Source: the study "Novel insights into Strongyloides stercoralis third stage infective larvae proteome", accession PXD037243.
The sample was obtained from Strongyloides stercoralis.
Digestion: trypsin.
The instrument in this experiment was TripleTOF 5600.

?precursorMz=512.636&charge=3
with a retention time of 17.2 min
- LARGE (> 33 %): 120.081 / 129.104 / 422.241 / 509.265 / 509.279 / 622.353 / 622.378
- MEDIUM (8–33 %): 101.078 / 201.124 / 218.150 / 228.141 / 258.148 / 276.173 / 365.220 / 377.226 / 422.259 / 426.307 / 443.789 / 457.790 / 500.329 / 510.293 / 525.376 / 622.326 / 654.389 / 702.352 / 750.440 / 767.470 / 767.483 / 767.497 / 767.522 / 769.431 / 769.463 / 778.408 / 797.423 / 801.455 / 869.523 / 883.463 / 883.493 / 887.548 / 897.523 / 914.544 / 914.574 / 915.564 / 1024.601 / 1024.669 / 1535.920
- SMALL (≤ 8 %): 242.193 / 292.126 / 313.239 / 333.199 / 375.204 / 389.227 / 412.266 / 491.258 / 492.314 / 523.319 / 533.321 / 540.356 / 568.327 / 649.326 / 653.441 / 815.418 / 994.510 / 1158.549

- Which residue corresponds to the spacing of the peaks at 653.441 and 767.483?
  The peaks are 114.042 apart, matching asparagine (N) with residue mass 114.043.

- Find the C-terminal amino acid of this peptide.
  That is alanine (A).

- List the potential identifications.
  - LKALVQNFLSGFKA, 0.99

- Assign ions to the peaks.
  218.15 y2
365.22 y3
422.24 y4
509.27 y5
622.35 y6
769.43 y7
883.46 y8
426.31 b4
525.38 b5
653.44 b6
767.48 b7
914.54 b8
201.12 y2-NH3
491.26 y5-H2O
994.51 y9-NH3
750.44 b7-NH3
897.52 b8-NH3
375.20 int(NFL)
120.08 immonium F

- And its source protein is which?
  ATP synthase subunit alpha (A0A0K0E463), residues 523 to 536.